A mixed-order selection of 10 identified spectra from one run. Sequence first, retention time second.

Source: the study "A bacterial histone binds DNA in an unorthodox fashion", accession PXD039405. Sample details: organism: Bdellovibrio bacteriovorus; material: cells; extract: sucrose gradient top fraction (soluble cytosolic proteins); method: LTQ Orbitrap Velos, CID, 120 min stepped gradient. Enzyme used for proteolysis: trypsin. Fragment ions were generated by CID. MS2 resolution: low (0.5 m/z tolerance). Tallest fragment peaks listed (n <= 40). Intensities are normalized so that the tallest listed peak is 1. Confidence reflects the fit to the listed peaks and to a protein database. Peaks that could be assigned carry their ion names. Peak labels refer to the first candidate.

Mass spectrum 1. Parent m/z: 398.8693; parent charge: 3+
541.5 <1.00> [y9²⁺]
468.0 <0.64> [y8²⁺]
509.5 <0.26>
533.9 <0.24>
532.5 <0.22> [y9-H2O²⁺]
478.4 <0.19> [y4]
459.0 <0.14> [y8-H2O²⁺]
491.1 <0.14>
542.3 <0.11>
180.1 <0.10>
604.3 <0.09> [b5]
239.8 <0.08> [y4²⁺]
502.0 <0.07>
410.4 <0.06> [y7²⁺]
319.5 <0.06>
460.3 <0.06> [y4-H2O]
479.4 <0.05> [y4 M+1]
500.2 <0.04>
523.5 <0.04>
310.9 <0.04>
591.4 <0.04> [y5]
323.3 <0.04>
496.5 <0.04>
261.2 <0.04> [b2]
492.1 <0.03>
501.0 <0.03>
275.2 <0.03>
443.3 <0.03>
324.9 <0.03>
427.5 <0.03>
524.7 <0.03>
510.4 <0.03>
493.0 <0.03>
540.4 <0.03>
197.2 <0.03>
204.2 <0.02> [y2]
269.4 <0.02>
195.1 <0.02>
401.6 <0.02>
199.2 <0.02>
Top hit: IM(ox)DDLIHHGK
Match probability: 0.99
Elution time: 36.7 minutes

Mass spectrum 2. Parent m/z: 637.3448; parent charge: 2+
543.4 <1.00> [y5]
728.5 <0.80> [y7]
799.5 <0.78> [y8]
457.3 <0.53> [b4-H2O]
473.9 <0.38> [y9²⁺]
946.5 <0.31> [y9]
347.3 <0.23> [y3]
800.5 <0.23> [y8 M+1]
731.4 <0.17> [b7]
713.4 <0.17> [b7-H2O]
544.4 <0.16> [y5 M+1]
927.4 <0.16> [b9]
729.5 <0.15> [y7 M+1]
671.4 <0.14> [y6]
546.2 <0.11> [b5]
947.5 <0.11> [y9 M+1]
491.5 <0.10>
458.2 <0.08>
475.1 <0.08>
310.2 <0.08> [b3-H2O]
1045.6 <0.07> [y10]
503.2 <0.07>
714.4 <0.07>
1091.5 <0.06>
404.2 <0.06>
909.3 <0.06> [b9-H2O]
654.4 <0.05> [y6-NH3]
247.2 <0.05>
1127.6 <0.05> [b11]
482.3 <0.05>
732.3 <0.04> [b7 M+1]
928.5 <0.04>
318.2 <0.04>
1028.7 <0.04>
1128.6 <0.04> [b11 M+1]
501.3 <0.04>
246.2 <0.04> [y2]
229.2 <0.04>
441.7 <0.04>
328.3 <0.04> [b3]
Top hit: EVVM(ox)AGQPVTVK
Match probability: 0.99
Elution time: 58.2 minutes

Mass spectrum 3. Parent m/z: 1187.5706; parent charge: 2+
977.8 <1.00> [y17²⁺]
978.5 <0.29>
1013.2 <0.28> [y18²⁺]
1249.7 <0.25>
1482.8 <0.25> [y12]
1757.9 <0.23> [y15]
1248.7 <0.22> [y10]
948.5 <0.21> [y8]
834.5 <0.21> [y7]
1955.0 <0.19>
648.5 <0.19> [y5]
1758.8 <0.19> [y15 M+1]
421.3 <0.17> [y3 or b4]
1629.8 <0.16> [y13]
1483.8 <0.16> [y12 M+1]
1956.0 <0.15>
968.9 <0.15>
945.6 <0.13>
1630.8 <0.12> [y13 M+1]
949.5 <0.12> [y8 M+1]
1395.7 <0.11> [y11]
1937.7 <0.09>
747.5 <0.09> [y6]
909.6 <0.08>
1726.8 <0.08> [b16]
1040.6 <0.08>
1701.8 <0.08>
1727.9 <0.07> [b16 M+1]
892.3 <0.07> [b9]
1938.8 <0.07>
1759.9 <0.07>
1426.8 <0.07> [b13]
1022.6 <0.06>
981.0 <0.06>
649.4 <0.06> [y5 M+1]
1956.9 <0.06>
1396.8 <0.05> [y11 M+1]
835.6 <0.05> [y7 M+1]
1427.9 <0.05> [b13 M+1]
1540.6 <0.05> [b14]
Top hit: AYDAPVGAM(ox)SFNWNSVNIFVR
Match probability: 0.99
Elution time: 129.7 minutes

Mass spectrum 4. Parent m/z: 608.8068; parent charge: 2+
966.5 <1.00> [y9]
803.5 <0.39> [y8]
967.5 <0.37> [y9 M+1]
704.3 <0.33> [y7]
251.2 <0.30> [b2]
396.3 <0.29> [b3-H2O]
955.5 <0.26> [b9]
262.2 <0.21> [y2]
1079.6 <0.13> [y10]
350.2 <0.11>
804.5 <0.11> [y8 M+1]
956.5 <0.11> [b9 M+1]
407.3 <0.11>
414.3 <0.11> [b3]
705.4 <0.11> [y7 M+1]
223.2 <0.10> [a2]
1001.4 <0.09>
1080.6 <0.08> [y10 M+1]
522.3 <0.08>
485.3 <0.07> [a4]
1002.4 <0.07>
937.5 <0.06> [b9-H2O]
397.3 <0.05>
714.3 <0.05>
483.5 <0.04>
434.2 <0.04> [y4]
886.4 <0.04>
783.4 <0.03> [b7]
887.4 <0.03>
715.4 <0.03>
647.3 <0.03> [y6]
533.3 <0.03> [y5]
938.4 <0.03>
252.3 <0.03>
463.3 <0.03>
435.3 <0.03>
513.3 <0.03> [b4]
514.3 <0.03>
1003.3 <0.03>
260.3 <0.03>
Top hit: HLYVGNVGDSR
Match probability: 0.99
Elution time: 47.8 minutes

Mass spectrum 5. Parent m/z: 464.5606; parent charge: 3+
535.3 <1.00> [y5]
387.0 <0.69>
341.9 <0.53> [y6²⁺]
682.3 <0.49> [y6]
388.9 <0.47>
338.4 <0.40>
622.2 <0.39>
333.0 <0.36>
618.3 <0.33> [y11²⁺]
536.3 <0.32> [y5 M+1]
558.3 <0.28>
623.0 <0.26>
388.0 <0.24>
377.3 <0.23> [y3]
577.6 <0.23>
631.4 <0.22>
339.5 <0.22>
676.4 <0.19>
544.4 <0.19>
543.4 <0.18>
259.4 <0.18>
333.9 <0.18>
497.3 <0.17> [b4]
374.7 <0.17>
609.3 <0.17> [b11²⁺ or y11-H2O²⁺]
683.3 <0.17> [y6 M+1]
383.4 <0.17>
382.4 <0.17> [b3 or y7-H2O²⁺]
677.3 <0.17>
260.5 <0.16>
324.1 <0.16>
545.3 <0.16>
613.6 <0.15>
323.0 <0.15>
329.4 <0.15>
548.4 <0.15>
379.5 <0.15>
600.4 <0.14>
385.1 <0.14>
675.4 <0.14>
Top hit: RKPDNVM(ox)SASDR
Match probability: 0.95
Elution time: 21.9 minutes

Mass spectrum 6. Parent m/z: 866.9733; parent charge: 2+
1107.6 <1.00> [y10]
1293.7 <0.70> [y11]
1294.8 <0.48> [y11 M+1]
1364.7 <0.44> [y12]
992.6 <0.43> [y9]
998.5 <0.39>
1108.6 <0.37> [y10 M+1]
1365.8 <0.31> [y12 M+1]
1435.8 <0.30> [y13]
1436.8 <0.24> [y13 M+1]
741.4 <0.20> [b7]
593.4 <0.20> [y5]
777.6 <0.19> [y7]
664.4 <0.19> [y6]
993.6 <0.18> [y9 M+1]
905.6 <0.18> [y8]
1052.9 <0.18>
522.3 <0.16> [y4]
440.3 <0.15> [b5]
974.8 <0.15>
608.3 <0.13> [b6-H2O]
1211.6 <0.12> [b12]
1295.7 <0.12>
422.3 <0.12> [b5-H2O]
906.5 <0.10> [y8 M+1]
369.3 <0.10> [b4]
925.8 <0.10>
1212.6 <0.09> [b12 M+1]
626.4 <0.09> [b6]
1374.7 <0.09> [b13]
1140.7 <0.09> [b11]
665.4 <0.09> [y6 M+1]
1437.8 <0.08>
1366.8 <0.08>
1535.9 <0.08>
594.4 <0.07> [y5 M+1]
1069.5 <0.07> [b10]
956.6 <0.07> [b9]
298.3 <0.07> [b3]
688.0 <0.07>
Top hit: TPVAAWDSQLAAYVLK
Match probability: 0.85
Not ruled out: SPIAAWDSQLAAYVLK, probability 0.10
Another sequence also explains some of the peaks.
Elution time: 126.7 minutes

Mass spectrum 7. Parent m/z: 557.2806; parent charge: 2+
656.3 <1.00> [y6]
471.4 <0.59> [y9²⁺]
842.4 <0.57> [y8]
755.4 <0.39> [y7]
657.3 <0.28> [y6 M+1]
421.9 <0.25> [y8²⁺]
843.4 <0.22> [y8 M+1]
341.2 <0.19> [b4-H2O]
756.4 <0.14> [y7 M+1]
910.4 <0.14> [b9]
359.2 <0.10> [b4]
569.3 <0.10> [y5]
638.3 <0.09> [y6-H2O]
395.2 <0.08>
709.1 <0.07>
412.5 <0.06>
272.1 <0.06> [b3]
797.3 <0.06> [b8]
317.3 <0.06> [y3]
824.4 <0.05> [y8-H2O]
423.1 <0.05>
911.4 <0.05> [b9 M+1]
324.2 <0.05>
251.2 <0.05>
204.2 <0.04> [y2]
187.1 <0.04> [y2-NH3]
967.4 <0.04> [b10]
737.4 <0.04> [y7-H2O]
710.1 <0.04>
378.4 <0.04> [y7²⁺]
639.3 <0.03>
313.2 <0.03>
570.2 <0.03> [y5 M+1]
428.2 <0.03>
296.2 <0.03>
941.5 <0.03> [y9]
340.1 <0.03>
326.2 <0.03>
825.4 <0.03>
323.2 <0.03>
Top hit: GDVSVSDHLGK
Match probability: 0.99
Elution time: 43.9 minutes

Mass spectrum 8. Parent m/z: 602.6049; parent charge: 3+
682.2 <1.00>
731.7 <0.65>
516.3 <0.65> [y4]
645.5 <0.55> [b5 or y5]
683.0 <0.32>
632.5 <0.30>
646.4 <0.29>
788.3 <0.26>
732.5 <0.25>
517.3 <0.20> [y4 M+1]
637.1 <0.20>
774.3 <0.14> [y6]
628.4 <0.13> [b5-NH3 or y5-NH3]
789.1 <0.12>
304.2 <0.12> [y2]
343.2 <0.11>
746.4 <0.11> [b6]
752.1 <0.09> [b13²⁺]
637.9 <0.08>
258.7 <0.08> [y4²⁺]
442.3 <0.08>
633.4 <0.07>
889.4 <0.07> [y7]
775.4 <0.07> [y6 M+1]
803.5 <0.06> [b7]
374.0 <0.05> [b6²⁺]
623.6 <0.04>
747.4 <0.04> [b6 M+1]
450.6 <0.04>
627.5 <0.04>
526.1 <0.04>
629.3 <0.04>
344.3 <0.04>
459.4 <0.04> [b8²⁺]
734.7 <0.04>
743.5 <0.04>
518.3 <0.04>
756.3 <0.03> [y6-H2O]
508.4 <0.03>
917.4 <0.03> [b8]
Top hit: VRNQFTGNDEEPDER
Match probability: 0.99
Elution time: 46.2 minutes

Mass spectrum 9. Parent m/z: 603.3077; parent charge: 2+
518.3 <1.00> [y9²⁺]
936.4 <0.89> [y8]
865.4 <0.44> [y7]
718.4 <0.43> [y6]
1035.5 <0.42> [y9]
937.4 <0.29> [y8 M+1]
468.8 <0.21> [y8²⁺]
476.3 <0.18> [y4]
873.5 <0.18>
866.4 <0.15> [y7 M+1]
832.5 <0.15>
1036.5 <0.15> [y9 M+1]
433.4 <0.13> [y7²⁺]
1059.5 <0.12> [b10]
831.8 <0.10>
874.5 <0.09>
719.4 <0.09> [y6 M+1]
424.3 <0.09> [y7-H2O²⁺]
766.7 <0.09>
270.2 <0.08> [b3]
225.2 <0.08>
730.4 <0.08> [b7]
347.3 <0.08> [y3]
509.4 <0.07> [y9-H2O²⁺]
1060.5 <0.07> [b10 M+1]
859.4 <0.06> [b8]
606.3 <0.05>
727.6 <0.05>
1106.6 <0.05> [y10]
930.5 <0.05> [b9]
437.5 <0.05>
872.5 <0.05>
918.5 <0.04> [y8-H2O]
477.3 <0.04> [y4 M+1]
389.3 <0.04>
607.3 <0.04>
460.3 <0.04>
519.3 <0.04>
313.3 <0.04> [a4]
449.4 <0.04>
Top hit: VAVAM(ox)IEEAEK
Match probability: 0.99
Elution time: 65.1 minutes

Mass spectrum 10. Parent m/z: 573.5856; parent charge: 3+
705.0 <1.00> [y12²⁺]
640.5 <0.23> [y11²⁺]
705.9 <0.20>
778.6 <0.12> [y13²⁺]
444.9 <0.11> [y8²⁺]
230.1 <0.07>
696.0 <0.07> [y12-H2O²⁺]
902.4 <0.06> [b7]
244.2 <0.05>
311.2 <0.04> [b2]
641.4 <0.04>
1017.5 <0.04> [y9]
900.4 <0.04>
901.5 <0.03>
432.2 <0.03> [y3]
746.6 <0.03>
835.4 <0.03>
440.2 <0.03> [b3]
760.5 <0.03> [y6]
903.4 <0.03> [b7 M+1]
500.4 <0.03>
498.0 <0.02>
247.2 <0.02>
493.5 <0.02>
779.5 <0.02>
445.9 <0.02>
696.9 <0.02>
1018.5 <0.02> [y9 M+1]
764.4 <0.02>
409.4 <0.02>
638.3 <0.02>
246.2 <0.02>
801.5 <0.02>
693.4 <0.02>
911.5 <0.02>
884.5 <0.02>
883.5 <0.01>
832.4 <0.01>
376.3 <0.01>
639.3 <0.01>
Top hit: YM(ox)EYVEAGGRDQER
Match probability: 0.99
Elution time: 46.4 minutes